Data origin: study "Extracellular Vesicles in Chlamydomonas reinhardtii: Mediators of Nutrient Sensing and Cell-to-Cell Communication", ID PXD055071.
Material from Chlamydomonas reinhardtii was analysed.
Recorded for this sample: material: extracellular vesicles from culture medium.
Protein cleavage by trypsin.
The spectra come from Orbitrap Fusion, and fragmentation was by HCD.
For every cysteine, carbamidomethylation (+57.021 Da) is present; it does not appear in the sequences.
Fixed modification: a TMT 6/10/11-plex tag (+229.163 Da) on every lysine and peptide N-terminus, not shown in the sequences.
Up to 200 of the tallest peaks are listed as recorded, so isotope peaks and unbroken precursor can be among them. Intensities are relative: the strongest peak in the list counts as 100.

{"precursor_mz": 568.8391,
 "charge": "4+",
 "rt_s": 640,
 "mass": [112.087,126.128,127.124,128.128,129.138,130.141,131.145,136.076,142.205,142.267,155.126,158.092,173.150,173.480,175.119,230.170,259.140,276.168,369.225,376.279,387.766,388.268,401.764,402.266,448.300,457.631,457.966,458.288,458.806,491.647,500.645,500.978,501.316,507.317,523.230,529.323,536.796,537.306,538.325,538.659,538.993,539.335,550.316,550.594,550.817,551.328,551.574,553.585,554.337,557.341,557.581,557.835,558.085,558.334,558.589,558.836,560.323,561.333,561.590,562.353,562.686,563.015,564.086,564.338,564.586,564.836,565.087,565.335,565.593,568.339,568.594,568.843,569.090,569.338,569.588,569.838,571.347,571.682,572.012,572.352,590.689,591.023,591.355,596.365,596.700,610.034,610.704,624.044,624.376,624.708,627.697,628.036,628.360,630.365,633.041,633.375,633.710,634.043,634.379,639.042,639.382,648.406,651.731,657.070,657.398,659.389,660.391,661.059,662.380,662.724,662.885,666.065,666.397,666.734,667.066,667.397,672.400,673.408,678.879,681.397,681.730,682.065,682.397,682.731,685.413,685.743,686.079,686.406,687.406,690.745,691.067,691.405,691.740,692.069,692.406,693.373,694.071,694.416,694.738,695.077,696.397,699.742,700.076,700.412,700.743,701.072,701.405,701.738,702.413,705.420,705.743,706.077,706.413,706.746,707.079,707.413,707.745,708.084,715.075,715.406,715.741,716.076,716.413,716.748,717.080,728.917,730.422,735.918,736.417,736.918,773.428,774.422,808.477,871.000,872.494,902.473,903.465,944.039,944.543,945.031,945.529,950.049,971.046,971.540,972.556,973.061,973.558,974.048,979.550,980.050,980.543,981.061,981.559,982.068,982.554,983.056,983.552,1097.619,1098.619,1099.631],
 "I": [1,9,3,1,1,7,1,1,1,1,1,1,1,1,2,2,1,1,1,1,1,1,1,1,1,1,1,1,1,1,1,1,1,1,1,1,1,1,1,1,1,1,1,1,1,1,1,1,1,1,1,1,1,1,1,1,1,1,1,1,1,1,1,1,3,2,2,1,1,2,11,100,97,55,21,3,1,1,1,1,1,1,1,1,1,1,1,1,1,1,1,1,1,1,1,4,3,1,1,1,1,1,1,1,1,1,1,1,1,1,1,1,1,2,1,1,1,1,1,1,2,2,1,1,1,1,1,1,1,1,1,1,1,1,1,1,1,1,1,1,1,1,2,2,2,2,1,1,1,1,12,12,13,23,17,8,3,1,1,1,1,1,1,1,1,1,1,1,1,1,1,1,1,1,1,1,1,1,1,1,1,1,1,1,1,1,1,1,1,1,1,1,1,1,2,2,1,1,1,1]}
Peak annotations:
* 175.119 = y1
* 276.168 = y2
* 560.323 = y5
* 659.389 = y6
* 773.428 = y7
* 902.473 = y8
* 630.365 = y9++
* 735.918 = y11++
* 610.034 = y12+++
* 639.042 = y13+++
* 662.724 = y14+++
* 401.764 = b4++
* 507.317 = b6++
* 457.631 = b7+++
* 500.645 = b8+++
* 538.659 = b9+++
* 571.682 = b10+++
* 590.689 = b11+++
* 633.375 = b12+++
* 666.397 = b13+++
* 700.076 = b14+++
* 158.092 = y1-NH3
* 259.140 = y2-NH3
* 678.879 = y10-NH3++
* 564.338 = prec-H2O++++
* 564.586 = prec-NH3++++
* 568.843 = prec++++
* 112.087 = imm(R-NH3)
* 230.170 = tag ion
* 126.128 = tag reporter
* 127.124 = tag reporter
* 128.128 = tag reporter
* 129.138 = tag reporter
* 130.141 = tag reporter
* 131.145 = tag reporter
* 402.266 = b4++ M+1
* 457.966 = b7+++ M+1
* 500.978 = b8+++ M+1
* 501.316 = b8+++ M+2
* 538.993 = b9+++ M+1
* 564.836 = prec-NH3++++ M+1
* 565.087 = prec-NH3++++ M+2
* 565.335 = prec-NH3++++ M+3
* 569.090 = prec++++ M+1
* 569.338 = prec++++ M+2
* 569.588 = prec++++ M+3
* 572.012 = b10+++ M+1
* 572.352 = b10+++ M+2
* 591.023 = b11+++ M+1
* 591.355 = b11+++ M+2
* 633.710 = b12+++ M+1
* 634.043 = b12+++ M+2
* 634.379 = b12+++ M+3
* 639.382 = y13+++ M+1
* 660.391 = y6 M+1
* 666.734 = b13+++ M+1
* 667.066 = b13+++ M+2
* 667.397 = b13+++ M+3
* 700.412 = b14+++ M+1
* 700.743 = b14+++ M+2
* 701.072 = b14+++ M+3
* 736.417 = y11++ M+1
* 736.918 = y11++ M+2
Best hit: GASKPNKENVGQVTR
P(correct): 99%
PTMs: only the fixed ones; Theoretical neutral mass: 2271.3268 Da; Precursor error: +0.2 ppm; Bond coverage: 13 of 14; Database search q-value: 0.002; Species: Chlamydomonas reinhardtii; Measured neutral mass: 2271.327 Da; Order not shown by the fragments: P5-N6